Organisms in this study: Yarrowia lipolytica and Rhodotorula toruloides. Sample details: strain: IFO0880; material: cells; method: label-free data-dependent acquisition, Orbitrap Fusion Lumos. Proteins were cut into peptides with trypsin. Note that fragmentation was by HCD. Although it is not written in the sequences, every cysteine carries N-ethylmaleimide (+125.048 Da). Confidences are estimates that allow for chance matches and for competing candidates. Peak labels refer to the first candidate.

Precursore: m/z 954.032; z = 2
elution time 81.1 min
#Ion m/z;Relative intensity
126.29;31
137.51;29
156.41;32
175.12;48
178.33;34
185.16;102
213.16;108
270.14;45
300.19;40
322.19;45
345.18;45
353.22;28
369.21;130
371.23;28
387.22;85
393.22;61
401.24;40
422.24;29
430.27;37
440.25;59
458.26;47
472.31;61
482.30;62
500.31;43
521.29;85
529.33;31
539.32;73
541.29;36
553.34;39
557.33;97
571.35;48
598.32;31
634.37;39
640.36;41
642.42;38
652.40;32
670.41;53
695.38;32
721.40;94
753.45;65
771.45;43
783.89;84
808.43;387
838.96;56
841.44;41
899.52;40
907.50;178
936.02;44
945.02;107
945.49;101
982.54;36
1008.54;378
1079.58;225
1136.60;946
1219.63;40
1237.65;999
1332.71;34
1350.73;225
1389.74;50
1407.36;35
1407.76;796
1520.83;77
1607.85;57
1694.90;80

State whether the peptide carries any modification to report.
No modification to report.

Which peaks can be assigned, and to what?
y1 +R (175.12); y2 +F (322.19); y3 +A (393.22); y6 +SLQ (721.40); y7 +S (808.43); y8 +V (907.50); y9 +T (1008.54); y10 +A (1079.58); y11 +G (1136.60); y12 +T (1237.65); y13 +L (1350.73); y14 +G (1407.76); y15 +L (1520.83); y16 +S (1607.85); y17 +S (1694.90); b2 +IV (213.16); b3 +S (300.19); b4 +S (387.22); b5 +L (500.31); b6 +G (557.33); b7 +L (670.41); b8 +T (771.45); b10 +GA (899.52); y12-H2O (1219.63); y14-H2O (1389.74); y14-H2O++ (695.38); y17-H2O++ (838.96); b4-H2O (369.21); b5-H2O (482.30); b6-H2O (539.32); b7-H2O (652.40); b8-H2O (753.45); b11-H2O (982.54); a2 (185.16); a5 (472.31); a6 (529.33); a7 (642.42); precursor-H2O++ (945.02); internal SSLG (345.18); internal SLGL (371.23)

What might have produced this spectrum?
1. IVSSLGLTGATVSSLQAFR (99%)